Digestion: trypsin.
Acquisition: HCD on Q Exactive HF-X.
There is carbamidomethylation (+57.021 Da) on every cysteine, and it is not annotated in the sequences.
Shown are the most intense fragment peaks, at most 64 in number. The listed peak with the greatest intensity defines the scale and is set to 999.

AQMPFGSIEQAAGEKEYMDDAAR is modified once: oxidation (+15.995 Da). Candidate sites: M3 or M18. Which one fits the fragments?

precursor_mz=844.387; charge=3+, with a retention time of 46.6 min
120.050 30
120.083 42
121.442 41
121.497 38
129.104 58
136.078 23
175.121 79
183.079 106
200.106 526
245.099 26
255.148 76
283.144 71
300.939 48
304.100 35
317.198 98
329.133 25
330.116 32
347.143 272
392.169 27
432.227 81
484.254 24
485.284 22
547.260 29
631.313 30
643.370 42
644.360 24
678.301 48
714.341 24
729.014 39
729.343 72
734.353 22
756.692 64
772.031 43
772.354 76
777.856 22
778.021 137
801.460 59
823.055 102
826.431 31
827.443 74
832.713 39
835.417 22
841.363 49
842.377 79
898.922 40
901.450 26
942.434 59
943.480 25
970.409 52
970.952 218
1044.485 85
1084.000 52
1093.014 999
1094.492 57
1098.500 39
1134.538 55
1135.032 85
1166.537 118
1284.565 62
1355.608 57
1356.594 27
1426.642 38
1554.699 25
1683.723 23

The observation of b3 at 347.143, y18(2+) at 970.952 and y20(2+) at 1093.014 is consistent with M3 and inconsistent with M18. The site is M3, that is, AQM[+15.9949]PFGSIEQAAGEKEYMDDAAR.

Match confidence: secure
Peak labels: 175.121 y1 | 317.198 y3 | 432.227 y4 | 547.260 y5 | 678.301 y6 | 841.363 y7 | 970.409 y8 | 1098.500 y9 | 1284.565 y11 | 1355.608 y12 | 1426.642 y13 | 1554.699 y14 | 777.856 y14(2+) | 842.377 y15(2+) | 898.922 y16(2+) | 942.434 y17(2+) | 970.952 y18(2+) | 1044.485 y19(2+) | 1093.014 y20(2+) | 729.014 y20(3+) | 1166.537 y21(2+) | 778.021 y21(3+) | 200.106 b2 | 347.143 b3 | 1084.000 y20-H2O(2+) | 1134.538 y21-CH4SO(2+) | 183.079 b2-NH3 | 283.144 b3-CH4SO | 329.133 b3-H2O | 330.116 b3-NH3 | 823.055 parent-CH4SO(3+) | 245.099 int. M[+15.9949]P | 392.169 int. M[+15.9949]PF | 631.313 int. PFGSIE | 120.083 imm F | 136.078 imm Y | 729.343 y20(3+) M+1 | 1135.032 y21-CH4SO(2+) M+1